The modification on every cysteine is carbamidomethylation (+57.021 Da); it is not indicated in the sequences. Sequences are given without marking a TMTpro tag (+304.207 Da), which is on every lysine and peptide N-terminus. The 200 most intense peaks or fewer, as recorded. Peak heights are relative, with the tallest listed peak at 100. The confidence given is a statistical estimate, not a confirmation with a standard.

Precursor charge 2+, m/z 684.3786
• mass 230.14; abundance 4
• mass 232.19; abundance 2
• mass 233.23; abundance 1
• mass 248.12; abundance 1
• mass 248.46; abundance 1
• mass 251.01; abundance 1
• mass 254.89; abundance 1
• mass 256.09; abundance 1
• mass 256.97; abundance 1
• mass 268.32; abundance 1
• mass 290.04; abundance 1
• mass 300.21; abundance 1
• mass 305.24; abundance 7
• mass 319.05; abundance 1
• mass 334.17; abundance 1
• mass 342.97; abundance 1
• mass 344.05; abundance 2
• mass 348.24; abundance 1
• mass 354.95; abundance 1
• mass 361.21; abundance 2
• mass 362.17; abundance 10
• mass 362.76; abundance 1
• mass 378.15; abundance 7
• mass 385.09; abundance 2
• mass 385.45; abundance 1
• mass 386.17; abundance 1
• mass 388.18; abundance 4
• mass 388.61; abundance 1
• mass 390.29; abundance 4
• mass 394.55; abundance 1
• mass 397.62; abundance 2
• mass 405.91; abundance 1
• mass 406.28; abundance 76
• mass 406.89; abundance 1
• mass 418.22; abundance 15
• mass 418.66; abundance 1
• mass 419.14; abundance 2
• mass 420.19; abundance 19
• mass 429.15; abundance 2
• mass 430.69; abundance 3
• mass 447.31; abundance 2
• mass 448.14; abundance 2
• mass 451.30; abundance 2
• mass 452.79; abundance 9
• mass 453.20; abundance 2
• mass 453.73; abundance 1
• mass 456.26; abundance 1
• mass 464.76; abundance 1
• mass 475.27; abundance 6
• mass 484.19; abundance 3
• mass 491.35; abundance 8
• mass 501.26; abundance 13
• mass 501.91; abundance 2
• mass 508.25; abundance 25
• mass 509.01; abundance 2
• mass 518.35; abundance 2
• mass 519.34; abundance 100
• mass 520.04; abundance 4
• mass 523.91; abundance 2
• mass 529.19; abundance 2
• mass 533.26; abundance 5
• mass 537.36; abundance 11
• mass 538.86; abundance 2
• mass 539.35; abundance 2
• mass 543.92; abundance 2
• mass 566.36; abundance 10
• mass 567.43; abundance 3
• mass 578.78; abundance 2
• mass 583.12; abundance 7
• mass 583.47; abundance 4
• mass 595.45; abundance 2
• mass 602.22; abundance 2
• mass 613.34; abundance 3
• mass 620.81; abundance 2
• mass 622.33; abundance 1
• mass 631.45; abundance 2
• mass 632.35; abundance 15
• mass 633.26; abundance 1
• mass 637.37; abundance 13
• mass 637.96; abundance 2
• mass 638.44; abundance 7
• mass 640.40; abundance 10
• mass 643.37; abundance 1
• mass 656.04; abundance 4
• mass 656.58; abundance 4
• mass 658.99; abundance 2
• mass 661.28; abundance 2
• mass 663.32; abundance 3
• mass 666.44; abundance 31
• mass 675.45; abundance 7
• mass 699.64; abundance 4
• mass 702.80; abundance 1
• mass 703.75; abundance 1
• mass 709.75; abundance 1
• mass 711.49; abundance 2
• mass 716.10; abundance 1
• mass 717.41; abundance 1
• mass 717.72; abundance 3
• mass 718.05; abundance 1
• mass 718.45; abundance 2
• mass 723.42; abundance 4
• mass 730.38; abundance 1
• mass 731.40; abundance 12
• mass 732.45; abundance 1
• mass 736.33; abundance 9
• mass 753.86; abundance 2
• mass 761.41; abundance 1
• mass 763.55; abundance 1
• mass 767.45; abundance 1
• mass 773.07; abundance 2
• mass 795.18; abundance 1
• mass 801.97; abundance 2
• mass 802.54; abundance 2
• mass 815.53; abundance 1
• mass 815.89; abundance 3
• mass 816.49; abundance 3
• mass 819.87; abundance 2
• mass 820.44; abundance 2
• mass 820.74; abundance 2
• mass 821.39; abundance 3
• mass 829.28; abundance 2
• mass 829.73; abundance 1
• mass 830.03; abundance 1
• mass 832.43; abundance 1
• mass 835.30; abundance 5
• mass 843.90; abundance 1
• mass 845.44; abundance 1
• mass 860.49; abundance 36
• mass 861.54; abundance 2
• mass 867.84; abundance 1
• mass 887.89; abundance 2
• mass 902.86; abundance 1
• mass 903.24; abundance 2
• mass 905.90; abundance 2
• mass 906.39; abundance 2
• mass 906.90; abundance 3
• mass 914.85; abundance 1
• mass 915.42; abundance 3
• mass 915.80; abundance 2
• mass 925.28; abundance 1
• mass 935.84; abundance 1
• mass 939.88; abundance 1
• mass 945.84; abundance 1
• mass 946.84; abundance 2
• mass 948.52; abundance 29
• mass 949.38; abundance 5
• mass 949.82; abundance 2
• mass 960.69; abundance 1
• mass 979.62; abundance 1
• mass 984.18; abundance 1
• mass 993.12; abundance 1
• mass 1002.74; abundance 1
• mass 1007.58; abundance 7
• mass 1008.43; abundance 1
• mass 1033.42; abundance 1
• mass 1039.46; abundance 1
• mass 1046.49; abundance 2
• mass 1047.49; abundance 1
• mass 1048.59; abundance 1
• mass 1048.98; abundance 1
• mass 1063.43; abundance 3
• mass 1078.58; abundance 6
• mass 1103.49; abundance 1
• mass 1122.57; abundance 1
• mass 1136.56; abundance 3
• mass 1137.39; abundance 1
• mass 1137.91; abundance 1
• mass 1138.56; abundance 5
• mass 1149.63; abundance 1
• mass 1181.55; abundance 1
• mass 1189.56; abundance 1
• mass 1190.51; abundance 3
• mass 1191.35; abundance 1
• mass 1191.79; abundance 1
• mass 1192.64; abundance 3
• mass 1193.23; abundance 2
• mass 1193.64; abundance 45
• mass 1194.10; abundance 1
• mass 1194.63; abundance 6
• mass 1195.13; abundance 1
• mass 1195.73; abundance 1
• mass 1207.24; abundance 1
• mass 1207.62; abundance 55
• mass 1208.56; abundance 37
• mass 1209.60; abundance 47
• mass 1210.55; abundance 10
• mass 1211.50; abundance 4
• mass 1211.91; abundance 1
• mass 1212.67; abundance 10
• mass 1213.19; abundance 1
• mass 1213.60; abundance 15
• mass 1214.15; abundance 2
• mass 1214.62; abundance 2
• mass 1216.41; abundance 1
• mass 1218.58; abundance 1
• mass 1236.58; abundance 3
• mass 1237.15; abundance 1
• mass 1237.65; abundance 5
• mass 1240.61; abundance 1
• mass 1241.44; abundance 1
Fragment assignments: 1193.64 [b8], 860.49 [b5], 948.52 [y8], 508.25 [y4], 420.19 [b1], 632.35 [b3], 418.22 [y7++], 637.37 [y5], 731.40 [b4], 736.33 [y6], 1007.58 [b6], 1078.58 [b7], 533.26 [b2], 949.38 [y8 13C], 344.05 [y3-NH3], 861.54 [b5 13C], 633.26 [b3 13C], 732.45 [b4 13C], 1008.43 [b6 13C]
Candidate sequences:
1) DLVVEFADR | 0.99
Modifications: only the fixed ones; Formula: C55[13C]7H99N13[15N]2O19; Theoretical neutral mass: 1366.7417 Da; Protein match: Transcriptional regulator, DeoR family (KY5_6161, A0A291QHI3); Residues: 313-321; Precursor neutral mass: 1366.743 Da; Order not shown by the fragments: none

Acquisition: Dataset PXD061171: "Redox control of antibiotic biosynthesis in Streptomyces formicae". The sample material stems from Streptomyces formicae. Recorded for this sample: material: whole-cell biomass; medium: SFM agar; time: 5 days growth. Enzymatic digestion was performed using trypsin. The spectra come from Orbitrap Eclipse, and fragmentation was by CID. MS2 resolution: low (0.5 m/z tolerance).